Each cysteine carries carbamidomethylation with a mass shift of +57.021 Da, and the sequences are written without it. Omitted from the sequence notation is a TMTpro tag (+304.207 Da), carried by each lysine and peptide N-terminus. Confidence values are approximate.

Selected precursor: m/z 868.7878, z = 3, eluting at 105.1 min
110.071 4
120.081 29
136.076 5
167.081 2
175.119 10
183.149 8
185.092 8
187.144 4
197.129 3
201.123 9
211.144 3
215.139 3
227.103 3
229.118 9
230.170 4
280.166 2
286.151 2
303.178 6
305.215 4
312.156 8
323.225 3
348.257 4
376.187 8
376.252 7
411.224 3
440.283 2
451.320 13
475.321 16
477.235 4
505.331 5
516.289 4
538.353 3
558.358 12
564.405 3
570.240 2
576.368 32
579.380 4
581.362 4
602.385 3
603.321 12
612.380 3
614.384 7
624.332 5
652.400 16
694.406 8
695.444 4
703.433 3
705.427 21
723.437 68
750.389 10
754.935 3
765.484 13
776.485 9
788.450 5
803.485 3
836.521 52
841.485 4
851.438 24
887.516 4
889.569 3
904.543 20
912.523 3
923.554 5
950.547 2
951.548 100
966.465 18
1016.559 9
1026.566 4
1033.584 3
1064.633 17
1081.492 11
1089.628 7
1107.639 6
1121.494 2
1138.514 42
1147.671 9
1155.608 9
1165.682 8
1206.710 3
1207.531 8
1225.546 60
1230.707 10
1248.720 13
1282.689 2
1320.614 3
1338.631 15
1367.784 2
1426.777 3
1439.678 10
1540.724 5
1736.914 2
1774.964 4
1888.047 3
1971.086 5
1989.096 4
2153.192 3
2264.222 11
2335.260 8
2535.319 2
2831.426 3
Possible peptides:
1. AVTFIDLTTLSGDDTFSNVQR: 0.99
Calculated mass: 2603.3404 Da
Share of listed intensity explained: 69%
Cleavages seen: 19 of 20
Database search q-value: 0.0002
Protein's organism: Rattus norvegicus
Neutral mass: 2603.342 Da
Order not shown by the fragments: N18-V19
Assigned peaks:
- 175.119: y1
- 303.178: y2
- 516.289: y4
- 603.321: y5
- 750.389: y6
- 851.438: y7
- 966.465: y8
- 1081.492: y9
- 1138.514: y10
- 1225.546: y11
- 1338.631: y12
- 1439.678: y13
- 1540.724: y14
- 376.252: b1
- 475.321: b2
- 576.368: b3
- 723.437: b4
- 836.521: b5
- 951.548: b6
- 1064.633: b7
- 1165.682: b8
- 286.151: y2-17
- 1121.494: y10-17
- 1207.531: y11-18
- 1320.614: y12-18
- 558.358: b3-18
- 705.427: b4-18
- 1147.671: b8-18
- 1248.720: b9-18
- 348.257: a1
- 695.444: a4
- 923.554: a6
- 187.144: internal LT-28
- 197.129: internal LT-18
- 201.123: internal VT
- 215.139: internal LT
- 229.118: internal ID
- 376.187: internal FID
- 477.235: internal TFID
- 120.081: F immonium
- 305.215: intact tag

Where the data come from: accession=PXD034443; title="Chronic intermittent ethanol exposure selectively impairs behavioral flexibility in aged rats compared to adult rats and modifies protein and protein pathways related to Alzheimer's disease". This one is from Rattus norvegicus. Experimental condition: material: hippocampus; time: young adult (8 weeks old at start); tmt mix: ethanol gavage and water gavage rats; fraction: 7. The digestion used trypsin. Acquisition instrument: Q Exactive HF.